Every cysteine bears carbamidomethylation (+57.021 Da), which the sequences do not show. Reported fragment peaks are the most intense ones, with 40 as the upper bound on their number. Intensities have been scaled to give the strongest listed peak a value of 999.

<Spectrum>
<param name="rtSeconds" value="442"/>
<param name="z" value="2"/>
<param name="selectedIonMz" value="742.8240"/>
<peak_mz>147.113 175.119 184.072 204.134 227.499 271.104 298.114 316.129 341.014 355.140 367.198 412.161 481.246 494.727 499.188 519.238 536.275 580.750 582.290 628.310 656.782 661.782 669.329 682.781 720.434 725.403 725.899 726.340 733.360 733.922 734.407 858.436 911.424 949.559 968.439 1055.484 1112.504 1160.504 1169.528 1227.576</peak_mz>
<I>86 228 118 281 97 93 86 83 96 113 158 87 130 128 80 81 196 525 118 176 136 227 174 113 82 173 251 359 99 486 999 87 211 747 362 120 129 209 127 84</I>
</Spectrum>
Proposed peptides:
- GSGGGGGSGGQGSTNYGK (prob. 99%)
Mods: none; Elemental formula: C57H89N21O26; Monoisotopic mass: 1483.6288 Da; Explained intensity: 38%; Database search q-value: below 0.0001; From protein: Heterogeneous nuclear ribonucleoprotein A/B (HNRNPAB, Q3ZC44); Protein positions: 254-271; Protein's organism: Bos taurus; Residues the ladder does not order: G1-G5, G10-Q11
Annotated peaks:
  147.113 y1
  184.072 b3-H2O
  204.134 y2
  298.114 b5-H2O
  316.129 b5
  355.140 b6-H2O
  367.198 y3
  412.161 b7-H2O
  481.246 y4
  499.188 b8-H2O
  519.238 y11-H2O 2+
  582.290 y5
  661.782 y16-H2O 2+
  669.329 y6
  726.340 y7
  911.424 y9
  968.439 y10
  1055.484 y11
  1112.504 y12
  1169.528 y13

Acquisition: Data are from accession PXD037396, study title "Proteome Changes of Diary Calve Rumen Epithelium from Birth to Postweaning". Organism of origin: Bos taurus. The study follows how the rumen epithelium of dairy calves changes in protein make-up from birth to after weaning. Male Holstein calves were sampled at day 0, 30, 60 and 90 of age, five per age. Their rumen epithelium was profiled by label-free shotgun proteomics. Recorded for this sample: strain: Holstein; material: rumen epithelium. The digestion used trypsin. The spectra come from Q Exactive HF, and fragmentation was by HCD.